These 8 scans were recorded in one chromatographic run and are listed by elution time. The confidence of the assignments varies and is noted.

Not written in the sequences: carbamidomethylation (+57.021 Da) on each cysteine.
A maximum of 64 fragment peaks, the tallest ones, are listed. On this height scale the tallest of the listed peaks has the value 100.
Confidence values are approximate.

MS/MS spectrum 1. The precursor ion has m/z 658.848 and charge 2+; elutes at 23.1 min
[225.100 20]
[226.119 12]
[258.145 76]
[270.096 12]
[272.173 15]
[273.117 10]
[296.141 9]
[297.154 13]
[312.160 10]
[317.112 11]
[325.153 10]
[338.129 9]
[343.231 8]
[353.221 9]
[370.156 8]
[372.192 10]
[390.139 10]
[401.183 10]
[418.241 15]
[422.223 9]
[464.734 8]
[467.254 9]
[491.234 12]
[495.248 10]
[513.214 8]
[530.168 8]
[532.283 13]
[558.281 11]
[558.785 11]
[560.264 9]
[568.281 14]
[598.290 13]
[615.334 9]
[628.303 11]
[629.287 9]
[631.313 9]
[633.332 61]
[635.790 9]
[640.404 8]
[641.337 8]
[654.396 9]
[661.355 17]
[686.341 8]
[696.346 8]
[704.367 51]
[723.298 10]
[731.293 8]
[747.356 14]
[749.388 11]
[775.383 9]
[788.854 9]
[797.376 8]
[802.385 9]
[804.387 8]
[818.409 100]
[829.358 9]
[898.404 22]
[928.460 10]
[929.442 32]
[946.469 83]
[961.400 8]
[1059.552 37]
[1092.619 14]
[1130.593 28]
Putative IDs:
1. SVALQNATNSGVR (99%)
Intensity explained: 50%
Bond coverage: 9 of 12
Protein's organism: Arabidopsis thaliana
Observed mass: 1315.681 Da
Annotated peaks:
418.241 → y4
532.283 → y5
633.332 → y6
704.367 → y7
818.409 → y8
946.469 → y9
1059.552 → y10
1130.593 → y11
615.334 → y12^2
258.145 → b3
928.460 → y9-H2O
929.442 → y9-NH3
464.734 → y9-H2O^2
353.221 → b4-H2O

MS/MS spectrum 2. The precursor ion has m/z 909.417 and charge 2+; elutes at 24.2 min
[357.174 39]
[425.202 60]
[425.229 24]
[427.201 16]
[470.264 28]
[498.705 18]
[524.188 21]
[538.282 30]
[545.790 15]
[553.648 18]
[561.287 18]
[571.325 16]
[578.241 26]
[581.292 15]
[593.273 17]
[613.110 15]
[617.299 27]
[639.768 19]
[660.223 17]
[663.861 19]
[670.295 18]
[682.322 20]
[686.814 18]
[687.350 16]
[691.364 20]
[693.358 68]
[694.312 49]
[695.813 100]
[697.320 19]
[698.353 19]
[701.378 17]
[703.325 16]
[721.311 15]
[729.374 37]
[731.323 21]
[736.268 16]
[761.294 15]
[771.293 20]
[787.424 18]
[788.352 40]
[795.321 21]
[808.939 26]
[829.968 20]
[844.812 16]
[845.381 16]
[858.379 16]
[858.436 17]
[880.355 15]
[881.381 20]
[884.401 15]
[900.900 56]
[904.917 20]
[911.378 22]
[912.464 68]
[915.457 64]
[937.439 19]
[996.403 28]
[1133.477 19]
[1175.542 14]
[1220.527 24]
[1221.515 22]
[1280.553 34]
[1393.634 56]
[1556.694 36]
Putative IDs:
1. IENLQSHDNNDIYDK (99%)
Intensity explained: 29%
Bond coverage: 9 of 14
Observed mass: 1816.819 Da
Annotated peaks:
425.202 → y3
538.282 → y4
1133.477 → y9
1220.527 → y10
731.323 → y12^2
788.352 → y13^2
357.174 → b3
470.264 → b4
937.439 → b8
1280.553 → b11
1393.634 → b12
697.320 → b12^2
1556.694 → b13
581.292 → b5-NH3
900.900 → precursor-NH3^2

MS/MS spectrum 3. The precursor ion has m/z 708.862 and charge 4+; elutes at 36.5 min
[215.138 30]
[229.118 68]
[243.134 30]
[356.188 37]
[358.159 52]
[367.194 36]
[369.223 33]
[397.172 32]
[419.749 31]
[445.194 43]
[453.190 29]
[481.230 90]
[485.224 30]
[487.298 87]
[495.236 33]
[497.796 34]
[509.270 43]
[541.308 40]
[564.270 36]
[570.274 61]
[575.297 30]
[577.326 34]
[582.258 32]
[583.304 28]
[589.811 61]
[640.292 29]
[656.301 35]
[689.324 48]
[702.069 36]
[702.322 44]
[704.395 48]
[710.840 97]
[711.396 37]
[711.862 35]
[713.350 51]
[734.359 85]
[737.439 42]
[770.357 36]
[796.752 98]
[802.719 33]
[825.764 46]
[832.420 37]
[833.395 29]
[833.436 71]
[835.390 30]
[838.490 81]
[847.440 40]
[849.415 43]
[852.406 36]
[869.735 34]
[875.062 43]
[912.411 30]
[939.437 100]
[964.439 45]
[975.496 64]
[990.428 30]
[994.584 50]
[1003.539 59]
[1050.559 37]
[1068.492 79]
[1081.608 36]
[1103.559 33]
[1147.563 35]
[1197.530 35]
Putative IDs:
1. DLESPTVSTAHTGAAGGGAASGVTHLGVVGR (90%)
Intensity explained: 32%
Bond coverage: 8 of 30
Observed mass: 2831.419 Da
Annotated peaks:
487.298 → y5
737.439 → y7
369.223 → y7^2
838.490 → y8
419.749 → y8^2
994.584 → y10
497.796 → y10^2
1081.608 → y11
541.308 → y11^2
796.752 → y27^3
825.764 → y28^3
229.118 → b2
358.159 → b3
445.194 → b4
710.840 → b15-H2O^2
939.437 → b22-H2O^2

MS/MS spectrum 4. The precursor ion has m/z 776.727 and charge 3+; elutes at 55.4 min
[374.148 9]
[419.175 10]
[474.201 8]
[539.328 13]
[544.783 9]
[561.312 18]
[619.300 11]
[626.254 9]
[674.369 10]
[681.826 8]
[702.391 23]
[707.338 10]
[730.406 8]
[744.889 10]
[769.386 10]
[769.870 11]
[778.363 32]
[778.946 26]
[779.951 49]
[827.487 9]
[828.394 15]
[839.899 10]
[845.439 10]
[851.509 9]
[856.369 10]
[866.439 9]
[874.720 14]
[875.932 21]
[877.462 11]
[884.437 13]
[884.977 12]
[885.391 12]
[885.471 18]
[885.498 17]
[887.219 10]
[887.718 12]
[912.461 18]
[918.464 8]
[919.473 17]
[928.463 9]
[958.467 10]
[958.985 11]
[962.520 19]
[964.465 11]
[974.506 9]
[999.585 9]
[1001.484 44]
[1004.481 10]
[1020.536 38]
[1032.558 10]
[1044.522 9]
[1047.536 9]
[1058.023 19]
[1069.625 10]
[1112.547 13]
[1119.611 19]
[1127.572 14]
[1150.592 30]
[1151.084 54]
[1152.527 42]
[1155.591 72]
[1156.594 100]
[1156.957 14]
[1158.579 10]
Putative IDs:
1. VNISFIVNEAEAEGCVQALHK (90%)
Intensity explained: 16%
Bond coverage: 6 of 20
Protein's organism: Arabidopsis thaliana
Observed mass: 2327.159 Da
Annotated peaks:
912.461 → y8
1112.547 → y10
778.363 → y14^2
884.437 → y16^2
1001.484 → y18^2
1058.023 → y19^2
561.312 → b5
875.932 → y16-NH3^2

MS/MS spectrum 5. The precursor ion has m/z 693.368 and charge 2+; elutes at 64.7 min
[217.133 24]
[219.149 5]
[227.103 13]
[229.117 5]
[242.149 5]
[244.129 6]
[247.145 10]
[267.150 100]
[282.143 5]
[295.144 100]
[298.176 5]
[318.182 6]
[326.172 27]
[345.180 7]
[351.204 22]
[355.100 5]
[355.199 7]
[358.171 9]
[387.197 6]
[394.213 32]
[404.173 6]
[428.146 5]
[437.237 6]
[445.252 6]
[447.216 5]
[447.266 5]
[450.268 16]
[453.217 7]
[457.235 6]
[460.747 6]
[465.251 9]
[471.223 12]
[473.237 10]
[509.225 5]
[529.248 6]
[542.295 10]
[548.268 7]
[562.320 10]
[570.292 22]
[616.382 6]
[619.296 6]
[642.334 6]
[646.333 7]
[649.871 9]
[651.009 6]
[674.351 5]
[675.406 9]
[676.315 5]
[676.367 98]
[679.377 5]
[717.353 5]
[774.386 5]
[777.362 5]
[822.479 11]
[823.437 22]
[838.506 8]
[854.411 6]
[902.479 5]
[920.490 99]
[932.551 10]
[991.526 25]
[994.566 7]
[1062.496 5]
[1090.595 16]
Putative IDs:
1. DIYTAFISQVTK (90%)
Intensity explained: 5%
Bond coverage: 6 of 11
Observed mass: 1384.721 Da
Annotated peaks:
562.320 → y5
675.406 → y6
822.479 → y7
447.266 → y8^2
994.566 → y9
229.117 → b2

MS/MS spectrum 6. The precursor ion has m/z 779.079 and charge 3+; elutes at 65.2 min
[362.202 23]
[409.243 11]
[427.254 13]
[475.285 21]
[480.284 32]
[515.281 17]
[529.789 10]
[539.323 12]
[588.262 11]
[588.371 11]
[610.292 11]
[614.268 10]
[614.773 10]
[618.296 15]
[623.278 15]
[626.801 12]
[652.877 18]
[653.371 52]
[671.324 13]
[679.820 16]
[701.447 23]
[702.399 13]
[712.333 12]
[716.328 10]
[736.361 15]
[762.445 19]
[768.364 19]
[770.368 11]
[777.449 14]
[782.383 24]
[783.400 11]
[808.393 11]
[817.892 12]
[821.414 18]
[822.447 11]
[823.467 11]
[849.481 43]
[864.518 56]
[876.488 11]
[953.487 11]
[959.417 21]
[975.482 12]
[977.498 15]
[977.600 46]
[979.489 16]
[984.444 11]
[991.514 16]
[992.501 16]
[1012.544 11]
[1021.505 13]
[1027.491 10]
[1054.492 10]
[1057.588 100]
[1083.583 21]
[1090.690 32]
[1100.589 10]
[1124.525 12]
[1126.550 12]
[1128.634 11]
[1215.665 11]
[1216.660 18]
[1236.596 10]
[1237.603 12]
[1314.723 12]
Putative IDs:
1. GRPAFEADDQSALIYLLLSQK (90%)
Intensity explained: 30%
Bond coverage: 9 of 20
Observed mass: 2334.215 Da
Annotated peaks:
362.202 → y3
475.285 → y4
588.371 → y5
701.447 → y6
864.518 → y7
977.600 → y8
1090.690 → y9
977.498 → y17^2
959.417 → b9
623.278 → b12^2
679.820 → b13^2
736.361 → b14^2
817.892 → b15^2
712.333 → b7-NH3
614.268 → b12-H2O^2
614.773 → b12-H2O^2 isotope

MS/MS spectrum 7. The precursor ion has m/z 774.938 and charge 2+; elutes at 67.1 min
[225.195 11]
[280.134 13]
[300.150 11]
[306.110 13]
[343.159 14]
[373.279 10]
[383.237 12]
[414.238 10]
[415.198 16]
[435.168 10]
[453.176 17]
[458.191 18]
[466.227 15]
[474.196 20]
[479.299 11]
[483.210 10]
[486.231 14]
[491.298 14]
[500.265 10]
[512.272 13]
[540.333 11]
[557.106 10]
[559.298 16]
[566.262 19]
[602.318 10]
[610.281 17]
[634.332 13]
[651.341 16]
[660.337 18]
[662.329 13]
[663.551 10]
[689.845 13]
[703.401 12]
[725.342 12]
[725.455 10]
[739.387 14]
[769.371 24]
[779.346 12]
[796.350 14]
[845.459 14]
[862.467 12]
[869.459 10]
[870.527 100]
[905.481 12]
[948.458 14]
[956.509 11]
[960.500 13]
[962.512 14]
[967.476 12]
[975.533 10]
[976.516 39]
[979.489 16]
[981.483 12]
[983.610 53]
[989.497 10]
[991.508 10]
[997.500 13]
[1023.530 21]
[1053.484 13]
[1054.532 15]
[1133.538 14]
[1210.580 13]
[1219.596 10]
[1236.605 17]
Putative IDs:
1. SM(+15.99)AFLLPAIETVLK (90%)
Intensity explained: 23%
Bond coverage: 4 of 13
Observed mass: 1547.861 Da
Annotated peaks:
870.527 → y8
983.610 → y9
306.110 → b3
453.176 → b4
566.262 → b5
540.333 → y10-NH3^2
435.168 → b4-H2O
512.272 → internal PAIET

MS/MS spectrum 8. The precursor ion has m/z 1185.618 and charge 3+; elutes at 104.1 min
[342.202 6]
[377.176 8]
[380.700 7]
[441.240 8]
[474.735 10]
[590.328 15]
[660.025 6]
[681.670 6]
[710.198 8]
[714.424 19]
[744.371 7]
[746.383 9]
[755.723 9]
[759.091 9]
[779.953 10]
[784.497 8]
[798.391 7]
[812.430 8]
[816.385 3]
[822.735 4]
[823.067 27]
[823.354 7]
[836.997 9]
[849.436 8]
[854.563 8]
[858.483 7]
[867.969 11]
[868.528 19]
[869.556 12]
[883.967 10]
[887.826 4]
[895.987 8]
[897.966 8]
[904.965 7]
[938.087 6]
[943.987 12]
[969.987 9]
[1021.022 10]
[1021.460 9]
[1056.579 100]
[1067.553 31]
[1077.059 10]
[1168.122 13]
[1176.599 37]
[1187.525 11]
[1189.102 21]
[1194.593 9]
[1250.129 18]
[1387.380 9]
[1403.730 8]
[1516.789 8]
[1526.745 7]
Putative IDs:
1. ALQQPDYPDLAALEAVLETIEAFPPIVFAGEAR (60%)
Observed mass: 3553.832 Da
Annotated peaks:
1056.579 → y10
1403.730 → y13
1516.789 → y14
441.240 → b4
816.385 → b7
798.391 → b7-H2O
1194.593 → b11-H2O
342.202 → internal VLE

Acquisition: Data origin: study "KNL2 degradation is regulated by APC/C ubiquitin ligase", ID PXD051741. This one is from Arabidopsis thaliana. Sample details: extract: IgG bead affinity purification, in-gel tryptic digest. Digestion protease: trypsin. The instrument used was maXis.